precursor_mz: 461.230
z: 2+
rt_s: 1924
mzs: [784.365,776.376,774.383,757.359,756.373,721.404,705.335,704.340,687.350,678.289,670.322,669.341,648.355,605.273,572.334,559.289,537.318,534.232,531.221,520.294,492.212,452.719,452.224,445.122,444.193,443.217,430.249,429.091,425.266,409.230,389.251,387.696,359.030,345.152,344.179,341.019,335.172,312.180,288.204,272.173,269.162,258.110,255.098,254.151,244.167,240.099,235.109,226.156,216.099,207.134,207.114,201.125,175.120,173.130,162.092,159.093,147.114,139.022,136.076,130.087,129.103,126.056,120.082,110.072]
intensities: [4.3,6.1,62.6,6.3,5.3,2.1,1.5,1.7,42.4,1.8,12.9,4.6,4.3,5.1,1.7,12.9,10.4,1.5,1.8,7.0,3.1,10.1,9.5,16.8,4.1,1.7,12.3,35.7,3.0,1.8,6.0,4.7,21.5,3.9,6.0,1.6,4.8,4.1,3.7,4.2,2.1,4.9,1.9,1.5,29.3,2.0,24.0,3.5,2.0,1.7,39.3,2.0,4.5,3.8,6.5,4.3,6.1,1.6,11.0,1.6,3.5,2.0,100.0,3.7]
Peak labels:
mz,ion
147.114,y1 +K
244.167,y2 +P
430.249,y3 +W
559.289,y4 +E
687.350,y5 +Q
344.179,y5(2+)
774.383,y6 +S
387.696,y6(2+)
235.109,b2 +FS
492.212,b4 +QE
678.289,b5 +W
129.103,y1-H2O
130.087,y1-NH3
226.156,y2-H2O
669.341,y5-H2O
670.322,y5-NH3
756.373,y6-H2O
757.359,y6-NH3
207.114,a2
335.172,a3
452.224,p-H2O(2+)
452.719,p-NH3(2+)
216.099,int. SQ
240.099,int. QE-H2O
258.110,int. QE
444.193,int. QEW
531.221,int. SQEW
120.082,immonium F
159.093,immonium W
Ranked matches:
1. FSQEWPK | near certain
Modifications: none | Theoretical neutral mass: 920.4392 Da | Bond coverage: 6 of 6 | From protein: Coagulation factor XI (F11, P03951) | Organism: Homo sapiens

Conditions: The sample was taken from Homo sapiens. The method of fragmentation was HCD.